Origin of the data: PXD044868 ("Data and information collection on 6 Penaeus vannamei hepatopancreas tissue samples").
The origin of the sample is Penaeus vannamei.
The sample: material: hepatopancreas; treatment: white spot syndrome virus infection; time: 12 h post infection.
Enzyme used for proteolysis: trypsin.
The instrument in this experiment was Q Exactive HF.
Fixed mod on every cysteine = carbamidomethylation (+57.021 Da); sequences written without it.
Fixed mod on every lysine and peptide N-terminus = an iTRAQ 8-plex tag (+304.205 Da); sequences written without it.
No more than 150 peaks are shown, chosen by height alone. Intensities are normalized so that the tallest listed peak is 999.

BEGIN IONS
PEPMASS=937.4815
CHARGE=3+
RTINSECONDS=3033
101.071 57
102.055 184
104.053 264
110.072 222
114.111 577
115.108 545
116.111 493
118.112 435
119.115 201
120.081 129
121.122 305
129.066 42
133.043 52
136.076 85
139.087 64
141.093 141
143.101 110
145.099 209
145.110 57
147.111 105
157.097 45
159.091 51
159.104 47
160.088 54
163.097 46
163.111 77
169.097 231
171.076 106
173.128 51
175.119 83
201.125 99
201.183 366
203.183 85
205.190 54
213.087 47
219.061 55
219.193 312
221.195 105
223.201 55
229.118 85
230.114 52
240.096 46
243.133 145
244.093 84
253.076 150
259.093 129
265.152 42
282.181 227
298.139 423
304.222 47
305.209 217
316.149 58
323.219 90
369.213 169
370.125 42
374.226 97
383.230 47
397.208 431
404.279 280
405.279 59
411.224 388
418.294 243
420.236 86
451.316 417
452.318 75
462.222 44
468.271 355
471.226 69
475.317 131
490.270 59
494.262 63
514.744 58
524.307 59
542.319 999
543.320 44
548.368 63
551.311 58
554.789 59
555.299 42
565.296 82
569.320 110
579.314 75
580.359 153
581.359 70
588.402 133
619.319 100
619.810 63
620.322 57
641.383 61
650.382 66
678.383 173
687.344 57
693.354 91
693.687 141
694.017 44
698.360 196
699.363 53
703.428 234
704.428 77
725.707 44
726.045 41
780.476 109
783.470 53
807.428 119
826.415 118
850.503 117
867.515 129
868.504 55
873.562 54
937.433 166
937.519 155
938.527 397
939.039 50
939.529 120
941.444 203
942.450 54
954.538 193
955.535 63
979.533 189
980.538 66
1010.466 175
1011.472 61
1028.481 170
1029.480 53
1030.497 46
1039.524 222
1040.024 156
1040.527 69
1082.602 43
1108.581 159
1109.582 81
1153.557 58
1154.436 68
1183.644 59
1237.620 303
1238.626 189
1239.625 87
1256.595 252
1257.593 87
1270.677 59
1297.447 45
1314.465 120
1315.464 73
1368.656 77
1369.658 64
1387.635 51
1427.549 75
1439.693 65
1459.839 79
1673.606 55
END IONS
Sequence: VALDFEEEMATSTQSSSLEK (almost certain)
PTMs: only the fixed ones
Formula: C106[13C]14H196N28[15N]2O44S
Theoretical neutral mass: 2809.4153 Da
Precursor error: +2.6 ppm
Share of listed intensity explained: 35%
Bond coverage: 18 of 19
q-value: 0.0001
Measured neutral mass: 2809.423 Da
Termini: one end was not made by the enzyme
Assignments:
101.07 → imm(Q)
102.06 → imm(E)
104.05 → imm(M)
114.11 → reporter
115.11 → reporter
116.11 → reporter
118.11 → reporter
119.12 → reporter
121.12 → reporter
305.21 → cleaved tag
404.28 → b1
405.28 → b1 13C
451.32 → y1
452.32 → y1 13C
475.32 → b2
580.36 → y2
581.36 → y2 13C
588.40 → b3
703.43 → b4
704.43 → b4 13C
780.48 → y4
850.50 → b5
867.52 → y5
954.54 → y6
955.54 → y6 13C
979.53 → b6
980.54 → b6 13C
1082.60 → y7
1108.58 → b7
1109.58 → b7 13C
1183.64 → y8
1237.62 → b8
1238.63 → b8 13C
1239.63 → b8 13C2
1270.68 → y9
1368.66 → b9
1369.66 → b9 13C
1439.69 → b10